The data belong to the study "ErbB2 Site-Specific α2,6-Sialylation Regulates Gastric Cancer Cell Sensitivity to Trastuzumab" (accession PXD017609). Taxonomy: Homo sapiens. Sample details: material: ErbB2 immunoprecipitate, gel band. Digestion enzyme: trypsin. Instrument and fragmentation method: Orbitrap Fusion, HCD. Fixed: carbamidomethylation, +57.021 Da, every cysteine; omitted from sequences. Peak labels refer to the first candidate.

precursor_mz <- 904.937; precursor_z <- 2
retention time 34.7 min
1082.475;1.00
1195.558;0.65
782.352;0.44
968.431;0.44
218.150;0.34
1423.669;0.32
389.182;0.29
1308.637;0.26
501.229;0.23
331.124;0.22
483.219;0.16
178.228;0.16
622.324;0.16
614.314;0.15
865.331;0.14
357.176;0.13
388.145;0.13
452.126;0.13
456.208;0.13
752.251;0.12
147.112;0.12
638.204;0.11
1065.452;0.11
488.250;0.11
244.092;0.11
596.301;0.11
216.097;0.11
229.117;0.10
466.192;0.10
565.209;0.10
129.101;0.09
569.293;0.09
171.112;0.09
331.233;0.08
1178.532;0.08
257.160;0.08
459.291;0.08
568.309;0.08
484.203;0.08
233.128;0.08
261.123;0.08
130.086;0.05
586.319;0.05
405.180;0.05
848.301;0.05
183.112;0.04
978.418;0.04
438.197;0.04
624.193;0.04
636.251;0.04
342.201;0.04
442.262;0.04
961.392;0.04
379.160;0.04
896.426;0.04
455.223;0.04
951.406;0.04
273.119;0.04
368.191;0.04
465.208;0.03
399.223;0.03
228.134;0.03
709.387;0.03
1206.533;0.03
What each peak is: {"y1": 147.112, "y2": 218.150, "y3": 331.233, "y4": 459.291, "y5": 622.324, "y6": 782.352, "y7": 968.431, "y8": 1082.475, "y9": 1195.558, "y10": 1308.637, "y11": 1423.669, "b2": 171.112, "b5": 501.229, "b6": 614.314, "y1-H2O": 129.101, "y1-NH3": 130.086, "y4-NH3": 442.262, "y7-NH3": 951.406, "y8-NH3": 1065.452, "y9-NH3": 1178.532, "b4-H2O": 368.191, "b5-H2O": 483.219, "b5-NH3": 484.203, "b6-H2O": 596.301, "b7-H2O": 709.387, "a6": 586.319, "precursor-NH3++": 896.426, "int(SQ)": 216.097, "int(LN)": 228.134, "int(DL)": 229.117, "int(QD)": 244.092, "int(GSQ)": 273.119, "int(SQD)": 331.124, "int(DLL)": 342.201, "int(QDL)": 357.176, "int(GSQD)": 388.145, "int(M(+31.99)QI)": 405.180, "int(CM(+31.99)Q)": 452.126, "int(CM(+31.99)QI)": 565.209, "int(NWCM(+31.99))": 624.193, "int(WCM(+31.99)Q)": 638.204}
Ranked matches:
1. LGSQDLLNWCM(+31.99)QIAK	90%
Elemental formula: C77H125N21O25S2 | Theoretical neutral mass: 1807.8597 Da | Explained intensity: 78% | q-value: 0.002 | Measured neutral mass: 1807.859 Da | Residues whose order the peaks leave open: L1-G2, S3-Q4